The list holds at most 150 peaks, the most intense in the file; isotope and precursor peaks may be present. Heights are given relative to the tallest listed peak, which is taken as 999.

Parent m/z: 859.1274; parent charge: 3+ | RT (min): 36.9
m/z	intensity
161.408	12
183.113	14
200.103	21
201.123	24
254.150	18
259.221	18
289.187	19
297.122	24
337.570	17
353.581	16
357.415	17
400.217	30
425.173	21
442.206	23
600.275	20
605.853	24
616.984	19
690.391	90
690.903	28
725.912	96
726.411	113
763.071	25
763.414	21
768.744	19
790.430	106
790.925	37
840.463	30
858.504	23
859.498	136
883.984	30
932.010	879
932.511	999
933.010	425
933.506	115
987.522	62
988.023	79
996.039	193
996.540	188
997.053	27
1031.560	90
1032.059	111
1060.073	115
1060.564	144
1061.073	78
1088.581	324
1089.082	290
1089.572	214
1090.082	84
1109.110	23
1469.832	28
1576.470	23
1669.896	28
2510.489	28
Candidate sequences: {"LSAQGGAQPSVEAPAAPRPTATQLTR": "90%"}
Modifications: none; Monoisotopic mass: 2574.3514 Da; Taxon: Homo sapiens; Residues the ladder does not order: L1-S2, P9-E12, P14-P19, T20-R26
Fragment assignments: 790.430 [y7] | 690.391 [y13++] | 725.912 [y14++] | 932.010 [y18++] | 996.039 [y19++] | 1031.560 [y20++] | 1060.073 [y21++] | 1088.581 [y22++] | 768.744 [y23+++] | 201.123 [b2] | 400.217 [b4] | 987.522 [y19-NH3++] | 183.113 [b2-H2O] | 254.150 [b3-H2O] | 200.103 [internal-AQ] | 726.411 [y14++ isotope] | 932.511 [y18++ isotope] | 933.010 [y18++ 2nd isotope] | 933.506 [y18++ 3rd isotope] | 988.023 [y19-NH3++ isotope] | 996.540 [y19++ isotope] | 1032.059 [y20++ isotope] | 1089.082 [y22++ isotope]

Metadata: The sample was obtained from Homo sapiens. Ion dissociation was performed by HCD.